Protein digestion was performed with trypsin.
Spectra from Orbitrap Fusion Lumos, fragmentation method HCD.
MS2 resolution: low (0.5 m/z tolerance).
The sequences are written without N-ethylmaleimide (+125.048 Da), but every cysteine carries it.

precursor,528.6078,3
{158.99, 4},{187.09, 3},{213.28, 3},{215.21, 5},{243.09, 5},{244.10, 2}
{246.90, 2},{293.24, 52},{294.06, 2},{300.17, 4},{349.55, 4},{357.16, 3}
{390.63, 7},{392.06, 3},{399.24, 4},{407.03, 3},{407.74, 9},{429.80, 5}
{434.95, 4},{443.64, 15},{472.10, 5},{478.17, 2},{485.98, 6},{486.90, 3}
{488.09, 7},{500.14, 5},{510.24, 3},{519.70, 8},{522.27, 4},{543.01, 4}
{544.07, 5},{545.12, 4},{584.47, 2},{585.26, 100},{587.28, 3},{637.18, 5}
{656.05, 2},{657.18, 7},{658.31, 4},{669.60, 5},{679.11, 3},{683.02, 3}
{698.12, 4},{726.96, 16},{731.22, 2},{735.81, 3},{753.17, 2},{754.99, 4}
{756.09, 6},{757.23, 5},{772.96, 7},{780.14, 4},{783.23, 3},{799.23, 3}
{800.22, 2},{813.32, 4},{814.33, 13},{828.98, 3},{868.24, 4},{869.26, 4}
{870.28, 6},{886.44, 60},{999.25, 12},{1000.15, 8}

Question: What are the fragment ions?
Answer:
246.90 → b2
293.24 → y5(2+)
443.64 → b8(2+)
488.09 → y4
500.14 → b9(2+)
585.26 → y5
698.12 → y6
726.96 → y13(2+)
886.44 → b8
999.25 → b9
1000.15 → b9+i

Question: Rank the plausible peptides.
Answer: MDDKPGELIPAELR 0.99

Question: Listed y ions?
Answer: y4, y5, y6 and y13.

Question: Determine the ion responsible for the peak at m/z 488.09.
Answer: m/z 488.09 represents y4, namely the last 4 residues (AELR), charge 1+.

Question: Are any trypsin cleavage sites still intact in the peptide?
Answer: Zero missed sites.